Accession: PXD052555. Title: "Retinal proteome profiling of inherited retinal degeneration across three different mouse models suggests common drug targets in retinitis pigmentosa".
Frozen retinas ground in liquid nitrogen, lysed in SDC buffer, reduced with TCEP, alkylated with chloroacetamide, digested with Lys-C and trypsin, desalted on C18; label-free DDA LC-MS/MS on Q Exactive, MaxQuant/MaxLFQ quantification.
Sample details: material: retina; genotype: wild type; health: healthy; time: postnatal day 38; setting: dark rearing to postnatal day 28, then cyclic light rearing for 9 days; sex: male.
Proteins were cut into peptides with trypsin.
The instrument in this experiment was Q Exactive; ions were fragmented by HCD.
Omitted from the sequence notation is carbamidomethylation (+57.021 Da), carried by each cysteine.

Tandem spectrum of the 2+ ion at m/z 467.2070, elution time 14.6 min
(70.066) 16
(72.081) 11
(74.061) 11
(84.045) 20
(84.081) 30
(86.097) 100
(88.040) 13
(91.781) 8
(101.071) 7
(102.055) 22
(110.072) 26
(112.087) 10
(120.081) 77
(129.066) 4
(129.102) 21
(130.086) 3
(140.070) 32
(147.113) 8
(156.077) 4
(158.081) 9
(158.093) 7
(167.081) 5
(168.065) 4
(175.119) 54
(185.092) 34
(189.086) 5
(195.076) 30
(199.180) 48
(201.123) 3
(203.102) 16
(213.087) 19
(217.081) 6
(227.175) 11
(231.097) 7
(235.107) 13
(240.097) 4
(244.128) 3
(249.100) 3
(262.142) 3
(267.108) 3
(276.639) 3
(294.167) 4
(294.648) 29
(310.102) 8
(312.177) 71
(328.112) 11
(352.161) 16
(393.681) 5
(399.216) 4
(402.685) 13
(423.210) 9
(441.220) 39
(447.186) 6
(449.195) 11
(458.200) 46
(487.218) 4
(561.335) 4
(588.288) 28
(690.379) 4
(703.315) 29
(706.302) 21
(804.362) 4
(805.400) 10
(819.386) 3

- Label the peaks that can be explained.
  175.119 (y1), 312.177 (y2), 441.220 (y3), 588.288 (y4), 294.648 (y4²⁺), 703.315 (y5), 352.161 (y5²⁺), 804.362 (y6), 402.685 (y6²⁺), 231.097 (b2), 158.093 (y1-NH3), 294.167 (y2-H2O), 423.210 (y3-H2O), 393.681 (y6-H2O²⁺), 213.087 (b2-H2O), 328.112 (b3-H2O), 102.055 (a1), 203.102 (a2), 458.200 (prec-H2O²⁺), 189.086 (TD-CO internal), 217.081 (TD internal), 249.100 (EH-H2O internal), 267.108 (EH internal), 74.061 (immonium T), 84.045 (immonium E-H2O), 88.040 (immonium D), 110.072 (immonium H), 112.087 (immonium R-NH3), 120.081 (immonium F)

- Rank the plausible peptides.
  ETDFEHR
Confidence: very high, 99%

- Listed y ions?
  y1, y2, y3, y4, y5 and y6.

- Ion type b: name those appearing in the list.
  b2.